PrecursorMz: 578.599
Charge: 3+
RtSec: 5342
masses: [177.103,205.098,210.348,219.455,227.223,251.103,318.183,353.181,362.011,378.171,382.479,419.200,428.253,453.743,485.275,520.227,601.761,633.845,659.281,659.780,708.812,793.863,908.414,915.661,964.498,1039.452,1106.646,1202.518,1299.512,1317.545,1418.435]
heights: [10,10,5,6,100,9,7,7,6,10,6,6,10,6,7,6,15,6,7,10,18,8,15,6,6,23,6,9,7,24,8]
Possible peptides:
1. FGIVDYMSDQAGPPSK + a sodium ion in place of a proton (+21.982 Da) (site open) [strong]
Source protein: Protein disulfide-isomerase A4 (pdia4, Q1ECX9); Position in protein: 270-285; Protein's organism: Danio rerio
What each peak is: y(4) at 428.253 | y(5) at 485.275 | y(9) at 908.414 | y(10) at 1039.452 | y(10)²⁺ at 520.227 | y(11) at 1202.518 | y(11)²⁺ at 601.761 | y(12) at 1317.545 | y(12)²⁺ at 659.281 | y(13)²⁺ at 708.812 | y(15)²⁺ at 793.863 | b(2) at 205.098 | b(3) at 318.183 | a(2) at 177.103 | internal VDY at 378.171 | y(12)²⁺ 13C at 659.780

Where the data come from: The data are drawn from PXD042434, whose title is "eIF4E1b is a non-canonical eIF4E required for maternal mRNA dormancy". The sample was obtained from Danio rerio. Protease used: trypsin. For these spectra the fragmentation method was HCD.